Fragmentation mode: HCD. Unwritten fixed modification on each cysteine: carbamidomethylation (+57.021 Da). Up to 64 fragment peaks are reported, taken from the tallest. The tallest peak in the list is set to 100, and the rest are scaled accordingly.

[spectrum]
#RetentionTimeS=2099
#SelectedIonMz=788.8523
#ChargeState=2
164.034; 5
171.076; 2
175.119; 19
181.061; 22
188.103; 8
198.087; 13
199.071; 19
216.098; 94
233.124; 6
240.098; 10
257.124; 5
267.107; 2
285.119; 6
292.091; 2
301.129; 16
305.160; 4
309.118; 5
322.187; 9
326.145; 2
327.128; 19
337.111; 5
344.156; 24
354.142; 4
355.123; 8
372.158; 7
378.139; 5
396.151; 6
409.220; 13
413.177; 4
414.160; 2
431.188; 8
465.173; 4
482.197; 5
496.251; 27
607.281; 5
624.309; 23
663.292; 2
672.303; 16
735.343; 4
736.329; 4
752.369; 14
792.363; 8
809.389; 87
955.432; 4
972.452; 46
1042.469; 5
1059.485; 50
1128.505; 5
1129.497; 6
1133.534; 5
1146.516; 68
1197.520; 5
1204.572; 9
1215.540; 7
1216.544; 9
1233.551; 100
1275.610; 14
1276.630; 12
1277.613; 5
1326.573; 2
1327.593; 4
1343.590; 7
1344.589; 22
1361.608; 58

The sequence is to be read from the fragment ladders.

The precursor appears at m/z 788.8523 with charge 2+; its neutral mass is 1575.690 Da.

y-ion ladder, read starting at the C-terminus, from H2O plus a proton (19.018):
y1 175.119: +156.101 = R
y2 322.187: +147.068 = F
y3 409.220: +87.033 = S
y4 496.251: +87.031 = S
y5 624.309: +128.058 = Q
y6 752.369: +128.060 = Q
y7 809.389: +57.020 = G
y8 972.452: +163.063 = Y
y9 1059.485: +87.033 = S
y10 1146.516: +87.031 = S
y11 1233.551: +87.035 = S
y12 1361.608: +128.057 = Q
End of the y ladder to MH+: 215.09 = perhaps N + T, or Q + S (order unknown)

b series read N-terminus first; origin at a proton (1.007):
b2 216.098: +215.091 = perhaps N + T, or Q + S (order unknown)
b3 344.156: +128.058 = Q
b4 431.188: +87.032 = S

So far the sequence reads <215.091>QSSSYGQQSSFR, with masses in place of the unread parts.

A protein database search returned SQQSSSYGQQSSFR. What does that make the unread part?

SQ weighs 215.091, for the gap of 215.091.
Calculated mass 1575.691 Da; observed 1575.690 Da.

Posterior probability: 99%
Fragment assignments: y1+ (175.12), a2+ (188.10), b2-H2O+ (198.09), b2-NH3+ (199.07), b2+ (216.10), internal QQ (257.12), y2-NH3+ (305.16), y2+ (322.19), b3-H2O+ (326.15), b3-NH3+ (327.13), b3+ (344.16), y3+ (409.22), b4-H2O+ (413.18), b4-NH3+ (414.16), b4+ (431.19), y4+ (496.25), y5-NH3+ (607.28), y5+ (624.31), y12-H2O++ (672.30), y6-NH3+ (735.34), y13-H2O++ (736.33), y6+ (752.37), y7-NH3+ (792.36), y7+ (809.39), y8-NH3+ (955.43), y8+ (972.45), y9+ (1059.49), y10-H2O+ (1128.51), y10-NH3+ (1129.50), y10+ (1146.52), y11-H2O+ (1215.54), y11-H2O+ isotope (1216.54), y11+ (1233.55), y12-H2O+ (1343.59), y12-NH3+ (1344.59), y12+ (1361.61)